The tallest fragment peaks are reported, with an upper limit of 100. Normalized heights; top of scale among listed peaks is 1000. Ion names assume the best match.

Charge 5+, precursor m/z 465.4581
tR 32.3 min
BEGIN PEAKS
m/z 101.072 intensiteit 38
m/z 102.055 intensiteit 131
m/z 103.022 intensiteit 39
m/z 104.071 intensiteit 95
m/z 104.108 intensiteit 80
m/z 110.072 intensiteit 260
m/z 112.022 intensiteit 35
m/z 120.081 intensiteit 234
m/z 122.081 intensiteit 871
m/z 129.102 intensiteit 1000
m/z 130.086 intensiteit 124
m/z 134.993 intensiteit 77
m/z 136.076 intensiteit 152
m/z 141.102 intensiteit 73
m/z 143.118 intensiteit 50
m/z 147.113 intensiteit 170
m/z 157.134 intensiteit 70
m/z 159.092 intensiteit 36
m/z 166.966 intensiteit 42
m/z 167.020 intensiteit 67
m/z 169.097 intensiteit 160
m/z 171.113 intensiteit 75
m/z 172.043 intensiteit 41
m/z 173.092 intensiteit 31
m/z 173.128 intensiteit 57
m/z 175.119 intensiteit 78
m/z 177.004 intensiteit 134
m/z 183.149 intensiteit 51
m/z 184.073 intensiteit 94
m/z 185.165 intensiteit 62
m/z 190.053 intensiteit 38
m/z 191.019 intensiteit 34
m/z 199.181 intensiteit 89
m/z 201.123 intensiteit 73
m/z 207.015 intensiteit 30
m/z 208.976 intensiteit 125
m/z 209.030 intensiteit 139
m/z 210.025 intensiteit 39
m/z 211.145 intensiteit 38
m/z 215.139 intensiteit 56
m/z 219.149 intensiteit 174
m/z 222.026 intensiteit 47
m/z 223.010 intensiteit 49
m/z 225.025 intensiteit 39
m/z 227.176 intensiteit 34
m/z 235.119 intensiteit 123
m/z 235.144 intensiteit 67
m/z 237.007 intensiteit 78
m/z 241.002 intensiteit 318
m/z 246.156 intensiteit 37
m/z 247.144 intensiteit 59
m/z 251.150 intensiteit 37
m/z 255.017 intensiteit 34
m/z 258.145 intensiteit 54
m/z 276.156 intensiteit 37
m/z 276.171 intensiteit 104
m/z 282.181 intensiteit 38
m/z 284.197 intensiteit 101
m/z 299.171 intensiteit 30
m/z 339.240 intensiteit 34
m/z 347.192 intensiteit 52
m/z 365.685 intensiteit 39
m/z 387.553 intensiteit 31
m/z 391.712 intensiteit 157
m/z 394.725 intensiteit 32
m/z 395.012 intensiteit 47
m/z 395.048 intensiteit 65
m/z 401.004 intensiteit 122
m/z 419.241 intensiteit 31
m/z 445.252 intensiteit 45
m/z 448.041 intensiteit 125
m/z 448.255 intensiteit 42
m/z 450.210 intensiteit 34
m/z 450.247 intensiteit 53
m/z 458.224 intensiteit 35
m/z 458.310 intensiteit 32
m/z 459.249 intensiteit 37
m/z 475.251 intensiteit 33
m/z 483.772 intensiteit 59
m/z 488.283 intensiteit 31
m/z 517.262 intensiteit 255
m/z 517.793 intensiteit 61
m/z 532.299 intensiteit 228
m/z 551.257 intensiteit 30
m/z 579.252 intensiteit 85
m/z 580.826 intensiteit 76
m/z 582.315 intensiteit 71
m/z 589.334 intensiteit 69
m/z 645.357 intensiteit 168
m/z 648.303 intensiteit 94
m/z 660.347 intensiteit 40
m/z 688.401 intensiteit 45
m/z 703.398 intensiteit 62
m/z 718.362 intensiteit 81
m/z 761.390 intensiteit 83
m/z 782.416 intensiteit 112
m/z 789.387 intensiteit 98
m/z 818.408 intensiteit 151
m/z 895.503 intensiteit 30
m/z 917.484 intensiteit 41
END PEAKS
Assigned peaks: 147.113 = y(1) +K | 276.156 = y(2) +E | 347.192 = y(3) +A | 475.251 = y(4) +Q | 645.357 = y(6) +GI | 782.416 = y(7) +H | 391.712 = y(7)(2+) | 895.503 = y(8) +L | 448.255 = y(8)(2+) | 299.171 = y(8)(3+) | 483.772 = y(9)(2+) +A | 532.299 = y(10)(2+) +P | 580.826 = y(11)(2+) +P | 387.553 = y(11)(3+) | 247.144 = b(2) +VF | 517.793 = b(9)(2+) | 582.315 = b(10)(2+) +E | 129.102 = y(1)-18 | 130.086 = y(1)-17 | 258.145 = y(2)-18 | 458.224 = y(4)-17 | 917.484 = y(17)-18(2+) | 219.149 = a(2) | 282.181 = internal PAL | 339.240 = internal KPL | 419.241 = internal PALH | 445.252 = internal PLPH | 450.210 = internal PHTN | 579.252 = internal PHTNE | 660.347 = internal PLPHTN | 101.072 = Imm-Q | 102.055 = Imm-E | 110.072 = Imm-H | 120.081 = Imm-F
Proposed peptides: {"VFKPLPHTNEPPALHGIQAEK": 0.99}
Precursor mass error: +2.4 ppm
Intensity explained: 40%
Cleavages seen: 12 of 20
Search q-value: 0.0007
Measured neutral mass: 2322.254 Da
Residues whose order the peaks leave open: V1-F2, K3-N9, G16-I17

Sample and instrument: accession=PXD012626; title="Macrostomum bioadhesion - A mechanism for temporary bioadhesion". The sample derives from Macrostomum lignano. Experimental condition: strain: DV1. The protease here was trypsin. The instrument in this experiment was Q Exactive; ions were fragmented by HCD.